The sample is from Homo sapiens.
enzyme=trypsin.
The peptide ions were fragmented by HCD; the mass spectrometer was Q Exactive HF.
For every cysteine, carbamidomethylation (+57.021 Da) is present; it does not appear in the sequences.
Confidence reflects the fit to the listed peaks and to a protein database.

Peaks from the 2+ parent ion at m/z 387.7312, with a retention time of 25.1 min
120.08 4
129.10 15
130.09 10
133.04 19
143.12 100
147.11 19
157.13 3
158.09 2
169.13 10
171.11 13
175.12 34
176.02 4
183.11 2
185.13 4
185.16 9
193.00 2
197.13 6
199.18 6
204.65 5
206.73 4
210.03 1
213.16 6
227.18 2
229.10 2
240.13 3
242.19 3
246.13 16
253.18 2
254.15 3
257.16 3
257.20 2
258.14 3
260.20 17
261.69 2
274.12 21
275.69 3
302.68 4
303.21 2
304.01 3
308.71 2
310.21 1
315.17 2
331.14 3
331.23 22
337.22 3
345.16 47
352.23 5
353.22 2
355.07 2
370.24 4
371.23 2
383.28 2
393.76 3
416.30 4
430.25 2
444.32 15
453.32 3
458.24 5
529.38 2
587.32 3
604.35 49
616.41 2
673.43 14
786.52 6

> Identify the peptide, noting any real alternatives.
GLCLALK [confident]

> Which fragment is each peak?
- 143.12: a2
- 604.35: y5
- 345.16: int CLA
- 331.23: y3
- 274.12: int LC
- 133.04: C(cam) immonium
- 147.11: y1
- 260.20: y2
- 246.13: int LC-CO
- 444.32: y4
- 129.10: y1-H2O
- 171.11: b2
- 130.09: y1-NH3
- 458.24: int LCLA
- 185.13: int LA
- 302.68: y5++
- 331.14: b3
- 587.32: y5-NH3
- 242.19: y2-H2O
- 157.13: int LA-CO
Apparently also in the isolation window: KKPVPVLLGSLLKR [z=4] - y1 175.12, b2 257.20, y2 303.21, y3 416.30, b4 453.32, y4 529.38, y5 616.41, y6 673.43, y7 786.52